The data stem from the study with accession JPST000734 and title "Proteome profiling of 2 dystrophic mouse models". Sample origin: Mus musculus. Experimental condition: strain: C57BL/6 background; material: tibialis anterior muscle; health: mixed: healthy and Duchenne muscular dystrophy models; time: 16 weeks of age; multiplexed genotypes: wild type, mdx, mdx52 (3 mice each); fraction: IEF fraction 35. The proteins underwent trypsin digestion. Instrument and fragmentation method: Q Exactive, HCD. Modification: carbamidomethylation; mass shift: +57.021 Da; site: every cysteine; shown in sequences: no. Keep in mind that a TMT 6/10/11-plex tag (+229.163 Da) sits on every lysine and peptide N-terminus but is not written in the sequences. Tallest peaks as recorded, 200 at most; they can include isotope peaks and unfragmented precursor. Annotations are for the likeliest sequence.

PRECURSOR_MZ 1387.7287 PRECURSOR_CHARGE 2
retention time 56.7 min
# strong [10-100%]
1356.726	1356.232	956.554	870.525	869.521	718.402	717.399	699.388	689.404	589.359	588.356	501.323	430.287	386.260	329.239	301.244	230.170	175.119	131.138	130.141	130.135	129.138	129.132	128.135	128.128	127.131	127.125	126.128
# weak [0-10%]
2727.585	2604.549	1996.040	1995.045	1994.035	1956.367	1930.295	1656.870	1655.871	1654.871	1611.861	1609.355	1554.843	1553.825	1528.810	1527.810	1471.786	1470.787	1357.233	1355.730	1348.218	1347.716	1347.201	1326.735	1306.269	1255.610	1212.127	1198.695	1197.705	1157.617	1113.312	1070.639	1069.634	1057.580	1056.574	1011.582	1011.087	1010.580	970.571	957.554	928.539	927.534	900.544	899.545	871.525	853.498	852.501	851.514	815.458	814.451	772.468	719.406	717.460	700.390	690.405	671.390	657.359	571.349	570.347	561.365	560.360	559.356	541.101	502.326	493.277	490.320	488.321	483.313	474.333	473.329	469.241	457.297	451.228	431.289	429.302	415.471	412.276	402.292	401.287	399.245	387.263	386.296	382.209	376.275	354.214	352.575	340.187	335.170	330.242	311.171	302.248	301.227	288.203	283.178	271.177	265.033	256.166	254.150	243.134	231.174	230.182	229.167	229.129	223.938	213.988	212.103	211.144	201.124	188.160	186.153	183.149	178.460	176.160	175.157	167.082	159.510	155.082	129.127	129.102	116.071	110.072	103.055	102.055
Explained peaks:
175.119: y1 +R
288.203: y2 +L
401.287: y3 +L
488.321: y4 +S
559.356: y5 +A
772.468: y8 +GGV
869.521: y9 +P
956.554: y10 +S
1069.634: y11 +L
1197.705: y13 +GA
1326.735: y14 +E
1470.787: y16 +GS
329.239: b1 +V
430.287: b2 +T
501.323: b3 +A
588.356: b4 +S
717.399: b5 +E
814.451: b6 +P
927.534: b7 +L
1056.574: b8 +E
1157.617: b9 +T
271.177: y2-NH3
851.514: y9-H2O
852.501: y9-NH3
1553.825: y17-CH4SO
1654.871: y18-CH4SO
412.276: b2-H2O
483.313: b3-H2O
570.347: b4-H2O
699.388: b5-H2O
301.244: a1
402.292: a2
473.329: a3
560.360: a4
689.404: a5
899.545: a7
1355.730: precursor-CH4SO^2+
155.082: internal PG
183.149: internal PL-CO
201.124: internal LS
211.144: internal PL
212.103: internal PGG
243.134: internal LE
311.171: internal PGGV
340.187: internal EPL
382.209: internal PGGVA
469.241: internal PGGVAS
102.055: imm. E
230.170: cleaved tag
126.128: tag reporter
127.125: tag reporter
127.131: tag reporter
128.128: tag reporter
128.135: tag reporter
129.127: tag reporter
129.132: tag reporter
129.138: tag reporter
130.135: tag reporter
130.141: tag reporter
131.138: tag reporter
231.174: cleaved tag M+1
302.248: a1 M+1
330.242: b1 M+1
431.289: b2 M+1
474.333: a3 M+1
502.326: b3 M+1
561.365: a4 M+1
571.349: b4-H2O M+1
589.359: b4 M+1
690.405: a5 M+1
700.390: b5-H2O M+1
718.402: b5 M+1
719.406: b5 M+2
815.458: b6 M+1
853.498: y9-NH3 M+1
870.525: y9 M+1
871.525: y9 M+2
900.544: a7 M+1
928.539: b7 M+1
957.554: y10 M+1
1057.580: b8 M+1
1070.639: y11 M+1
1471.786: y16 M+1
1655.871: y18-CH4SO M+1
1656.870: y18-CH4SO M+2
Match: VTASEPLETM[+15.9949]GSEGALSPGGVASLLR (near certain, 99%)
Calculated monoisotopic mass: 2773.4371 Da
Mass error: +2.1 ppm
Matched intensity: 82%
Protein match: Complement C4-B (C4b, P01029)
Residues: 976-1001
Protein's organism: Mus musculus
Residues the ladder does not order: G11-S12, G14-A15, G19-V21